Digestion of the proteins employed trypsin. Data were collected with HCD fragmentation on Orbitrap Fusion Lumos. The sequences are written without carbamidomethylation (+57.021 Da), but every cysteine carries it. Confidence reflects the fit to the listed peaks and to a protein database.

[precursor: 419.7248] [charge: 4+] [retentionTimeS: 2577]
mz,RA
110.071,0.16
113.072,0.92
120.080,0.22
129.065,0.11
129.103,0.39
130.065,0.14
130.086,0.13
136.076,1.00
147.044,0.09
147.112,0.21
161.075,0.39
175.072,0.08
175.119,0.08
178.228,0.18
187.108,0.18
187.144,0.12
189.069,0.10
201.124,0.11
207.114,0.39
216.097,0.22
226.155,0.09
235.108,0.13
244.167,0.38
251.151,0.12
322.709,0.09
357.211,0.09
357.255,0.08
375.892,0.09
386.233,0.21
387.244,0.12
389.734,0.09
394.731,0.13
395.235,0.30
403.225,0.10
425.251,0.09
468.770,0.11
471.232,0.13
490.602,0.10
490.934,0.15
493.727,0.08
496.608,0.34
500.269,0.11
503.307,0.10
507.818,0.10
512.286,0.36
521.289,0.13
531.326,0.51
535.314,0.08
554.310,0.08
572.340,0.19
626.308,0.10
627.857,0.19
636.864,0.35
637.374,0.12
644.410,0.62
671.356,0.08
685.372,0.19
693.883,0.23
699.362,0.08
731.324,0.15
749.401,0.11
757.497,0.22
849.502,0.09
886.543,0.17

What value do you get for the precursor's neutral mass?
1674.870 Da [(m/z − 1.00728) × 4].

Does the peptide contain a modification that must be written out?
None to report.

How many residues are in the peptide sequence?
14 amino acid residues.

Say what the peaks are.
y1-H2O 129.103; y1-NH3 130.086; y1 147.112; a2 161.075; b2 189.069; y5++ 322.709; y12+++ 496.608; internal EKEI 500.269; y8++ 507.818; y4 531.326; y9++ 572.340; y10-H2O++ 627.857; y10++ 636.864; y5 644.410; y11-NH3++ 685.372; y11++ 693.883; b12-NH3++ 699.362; y6 757.497; y7 886.543

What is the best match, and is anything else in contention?
  GMTNEEKEILIRDK (confidence 99%)

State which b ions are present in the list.
b2.

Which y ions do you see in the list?
y1, y4, y5, y6, y7, y8, y9, y10, y11 and y12.